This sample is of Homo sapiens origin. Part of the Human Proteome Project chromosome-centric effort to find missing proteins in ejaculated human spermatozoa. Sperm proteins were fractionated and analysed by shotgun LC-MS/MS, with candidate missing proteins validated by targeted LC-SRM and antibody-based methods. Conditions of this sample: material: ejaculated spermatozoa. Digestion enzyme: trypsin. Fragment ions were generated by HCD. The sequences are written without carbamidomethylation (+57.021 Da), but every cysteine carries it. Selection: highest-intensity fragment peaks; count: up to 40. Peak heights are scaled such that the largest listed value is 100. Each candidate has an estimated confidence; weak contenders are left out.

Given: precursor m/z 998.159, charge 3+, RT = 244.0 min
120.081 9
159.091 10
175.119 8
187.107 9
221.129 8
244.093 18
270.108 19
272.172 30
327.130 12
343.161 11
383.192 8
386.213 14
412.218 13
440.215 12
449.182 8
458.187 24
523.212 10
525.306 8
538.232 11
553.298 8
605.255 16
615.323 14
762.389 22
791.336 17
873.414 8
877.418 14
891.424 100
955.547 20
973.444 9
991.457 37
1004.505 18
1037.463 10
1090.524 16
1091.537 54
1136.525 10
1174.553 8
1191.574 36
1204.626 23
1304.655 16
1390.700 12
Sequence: M(ox)LNYIEQEVIGPDGLITVNDFTQNPR
Posterior probability: 99%
Alternatives: none in contention
Modifications: oxidation on M1 | Elemental formula: C131H206N34O44S | Calculated mass: 2991.4648 Da | Share of listed intensity explained: 43% | Species: Homo sapiens
Fragment assignments:
ion	m/z
y1	175.119
y2	272.172
y3	386.213
y5	615.323
y6	762.389
y7	877.418
y8	991.457
y9	1090.524
y10	1191.574
y11	1304.655
b4	538.232
b8	1037.463
b9	1136.525
y8-H2O	973.444
y10-NH3	1174.553
int(GPD)	270.108
int(GPDG)	327.130
int(IGPD)	383.192
imm F	120.081